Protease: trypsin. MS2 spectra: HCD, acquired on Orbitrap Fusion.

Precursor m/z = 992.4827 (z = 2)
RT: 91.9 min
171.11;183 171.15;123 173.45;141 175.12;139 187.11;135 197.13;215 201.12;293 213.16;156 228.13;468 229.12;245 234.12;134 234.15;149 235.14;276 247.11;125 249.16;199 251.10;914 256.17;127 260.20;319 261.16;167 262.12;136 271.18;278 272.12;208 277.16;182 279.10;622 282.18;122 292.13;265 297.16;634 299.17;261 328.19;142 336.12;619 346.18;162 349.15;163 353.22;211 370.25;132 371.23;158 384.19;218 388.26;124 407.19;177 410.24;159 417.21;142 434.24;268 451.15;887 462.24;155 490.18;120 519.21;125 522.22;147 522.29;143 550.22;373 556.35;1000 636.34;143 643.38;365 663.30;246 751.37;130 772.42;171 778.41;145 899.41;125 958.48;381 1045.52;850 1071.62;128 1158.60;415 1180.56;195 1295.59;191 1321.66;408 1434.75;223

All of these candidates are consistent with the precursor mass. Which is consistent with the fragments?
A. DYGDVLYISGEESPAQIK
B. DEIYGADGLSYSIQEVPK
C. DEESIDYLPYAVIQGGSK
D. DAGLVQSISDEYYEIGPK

Choice A, DYGDVLYISGEESPAQIK. Matched fragment ions of the b and y series: 15 for A, 0 for B, 1 for C and 0 for D.

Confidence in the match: 99%
Fragment ions: {"260.20": "y2", "388.26": "y3", "556.35": "y5", "643.38": "y6", "772.42": "y7", "958.48": "y9", "1045.52": "y10", "1158.60": "y11", "1321.66": "y12", "1434.75": "y13", "279.10": "b2", "336.12": "b3", "451.15": "b4", "550.22": "b5", "663.30": "b6", "370.25": "y3-H2O", "371.23": "y3-NH3", "251.10": "a2", "522.22": "a5", "201.12": "int(IS)", "213.16": "int(VL)", "249.16": "int(LY-CO)", "272.12": "int(GDV)", "277.16": "int(LY)", "297.16": "int(PAQ)", "328.19": "int(DVL)", "384.19": "int(SPAQ)", "410.24": "int(PAQI)"}